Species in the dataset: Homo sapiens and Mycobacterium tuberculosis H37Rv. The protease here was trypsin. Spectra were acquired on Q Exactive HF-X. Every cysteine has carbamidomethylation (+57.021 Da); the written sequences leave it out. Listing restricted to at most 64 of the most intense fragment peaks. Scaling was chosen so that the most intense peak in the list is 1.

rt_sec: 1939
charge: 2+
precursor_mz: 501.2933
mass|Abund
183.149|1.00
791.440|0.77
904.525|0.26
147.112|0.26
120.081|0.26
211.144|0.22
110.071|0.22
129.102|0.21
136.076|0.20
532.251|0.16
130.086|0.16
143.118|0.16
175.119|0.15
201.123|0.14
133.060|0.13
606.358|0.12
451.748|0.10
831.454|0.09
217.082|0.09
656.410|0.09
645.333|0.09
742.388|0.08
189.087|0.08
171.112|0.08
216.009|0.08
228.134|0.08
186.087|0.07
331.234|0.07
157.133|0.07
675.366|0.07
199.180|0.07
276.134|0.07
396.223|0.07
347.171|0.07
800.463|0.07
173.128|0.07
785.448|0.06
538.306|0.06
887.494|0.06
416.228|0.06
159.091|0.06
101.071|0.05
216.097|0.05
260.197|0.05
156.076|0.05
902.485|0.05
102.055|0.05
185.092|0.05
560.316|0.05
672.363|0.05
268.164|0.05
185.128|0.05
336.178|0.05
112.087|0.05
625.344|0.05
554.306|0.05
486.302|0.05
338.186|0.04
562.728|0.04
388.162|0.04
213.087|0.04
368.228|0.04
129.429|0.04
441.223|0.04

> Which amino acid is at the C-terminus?
Lysine, symbol K.

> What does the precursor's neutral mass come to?
1000.572 Da, from (m/z − 1.00728) × 2.

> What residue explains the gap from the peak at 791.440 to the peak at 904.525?
The gap amounts to 113.085; the matching residue is leucine or isoleucine (L/I) at residue mass 113.084.

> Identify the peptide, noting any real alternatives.
PIGQFQAIK [almost certain, 99%]

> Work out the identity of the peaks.
101.07: imm(Q)
120.08: imm(F)
129.10: y1-H2O
130.09: y1-NH3
143.12: IG-CO internal
147.11: y1
157.13: AI-CO internal
171.11: IG internal
183.15: a2
185.13: AI internal
186.09: GQ internal
211.14: b2
260.20: y2
268.16: b3
276.13: QF internal
331.23: y3
347.17: FQA internal
368.23: a4
396.22: b4
606.36: y5
742.39: b7
791.44: y7
887.49: y8-NH3
904.53: y8

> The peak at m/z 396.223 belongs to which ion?
Ion b4 is the peak at m/z 396.223: the first 4 residues (PIGQ), charge 1+.

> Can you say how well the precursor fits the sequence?
Error +1.5 ppm vs. calculated m/z 501.2926.

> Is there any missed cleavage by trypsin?
No missed cleavages.

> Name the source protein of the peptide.
Probable acyl-CoA dehydrogenase FadE6 (fadE6, P95228, Mycobacterium tuberculosis), residues 246 to 254.